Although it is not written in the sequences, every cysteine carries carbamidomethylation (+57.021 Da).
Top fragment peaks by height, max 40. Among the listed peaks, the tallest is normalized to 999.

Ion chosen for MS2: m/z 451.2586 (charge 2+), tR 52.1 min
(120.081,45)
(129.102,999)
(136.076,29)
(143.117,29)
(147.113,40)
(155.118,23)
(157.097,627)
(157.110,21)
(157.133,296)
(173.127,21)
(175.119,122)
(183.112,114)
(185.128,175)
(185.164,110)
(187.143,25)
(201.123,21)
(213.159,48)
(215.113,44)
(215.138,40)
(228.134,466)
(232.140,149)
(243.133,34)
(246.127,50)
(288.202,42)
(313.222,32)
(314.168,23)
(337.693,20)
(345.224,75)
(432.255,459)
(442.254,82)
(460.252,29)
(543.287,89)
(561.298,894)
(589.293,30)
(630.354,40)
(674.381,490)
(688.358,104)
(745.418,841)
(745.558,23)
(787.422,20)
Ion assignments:
175.119	y1
232.140	y2
345.224	y3
432.255	y4
561.298	y5
674.381	y6
337.693	y6²⁺
745.418	y7
157.097	b2
228.134	b3
157.110	y1-H2O
215.113	y2-NH3
543.287	y5-H2O
129.102	a2
442.254	precursor-H2O²⁺
157.133	internal AL-CO
173.127	internal SL-CO
183.112	internal SL-H2O
185.128	internal AL
201.123	internal SL
215.138	internal LE-CO
243.133	internal LE
314.168	internal ALE
Top hit: GVALESLGR
Confidence in the match: confident
Elemental formula: C38H68N12O13
Mass error: -0.3 ppm
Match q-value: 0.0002
Protein match: Cytochrome c-type biogenesis protein H TPR domain-containing protein (AXG93_2528s1230, A0A176WNM6)
Residues whose order the peaks leave open: G1-V2

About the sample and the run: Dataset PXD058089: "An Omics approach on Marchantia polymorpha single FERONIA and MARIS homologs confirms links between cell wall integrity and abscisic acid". Sample source (organism): Marchantia polymorpha. Conditions of this sample: run type: fraction series; material: thallus with rhizoids; pooled conditions: Tak-1, Tak-2, Mpfer-1, Mpmri-1; extract: strong cation exchange fractionation; fraction: SCX fraction 6. Digestion enzyme: trypsin. The peptide ions were fragmented by HCD; the mass spectrometer was Q Exactive Plus.